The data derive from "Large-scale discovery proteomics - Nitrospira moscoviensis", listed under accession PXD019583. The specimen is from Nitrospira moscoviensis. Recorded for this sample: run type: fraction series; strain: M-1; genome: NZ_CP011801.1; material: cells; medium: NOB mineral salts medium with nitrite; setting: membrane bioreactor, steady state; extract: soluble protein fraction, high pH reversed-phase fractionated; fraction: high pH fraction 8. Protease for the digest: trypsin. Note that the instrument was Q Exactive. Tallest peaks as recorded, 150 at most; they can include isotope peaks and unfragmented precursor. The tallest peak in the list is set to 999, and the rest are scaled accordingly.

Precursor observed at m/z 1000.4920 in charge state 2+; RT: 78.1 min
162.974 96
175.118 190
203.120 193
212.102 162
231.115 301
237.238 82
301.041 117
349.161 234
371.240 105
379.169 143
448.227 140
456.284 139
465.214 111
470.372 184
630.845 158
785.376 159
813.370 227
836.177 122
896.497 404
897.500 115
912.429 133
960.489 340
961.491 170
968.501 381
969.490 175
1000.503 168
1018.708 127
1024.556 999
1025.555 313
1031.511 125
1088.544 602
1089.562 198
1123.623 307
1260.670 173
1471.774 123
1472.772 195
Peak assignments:
m/z 175.118: y1+ +R
m/z 960.489: y7+
m/z 1031.511: y8+ +A
m/z 1088.544: y9+ +G
m/z 231.115: b2+ +VM
m/z 465.214: b4+ +FS
m/z 813.370: b7+ +PNH
m/z 912.429: b8+ +V
m/z 371.240: y3-CH4SO+
m/z 896.497: y7-CH4SO+
m/z 1024.556: y9-CH4SO+
m/z 1123.623: y10-CH4SO+
m/z 1260.670: y11-CH4SO+
m/z 1471.774: y13-CH4SO+
m/z 203.120: a2+
m/z 785.376: a7+
m/z 349.161: internal PNH
m/z 448.227: internal PNHV
m/z 897.500: y7-CH4SO+ isotope
m/z 961.491: y7+ isotope
m/z 1025.555: y9-CH4SO+ isotope
m/z 1472.772: y13-CH4SO+ isotope
Interpretation: VMFSPNHVGAPWLEM(+15.99)IR
Probability: 90%
PTMs: oxidation on M15
Formula: C91H138N24O23S2
Intensity explained: 72%
Cleavages seen: 7 of 16
From protein: Plastocyanin-like domain-containing protein (NITMOv2_3660, A0A0K2GHG0)
Position in protein: 686-702
Measured neutral mass: 1998.969 Da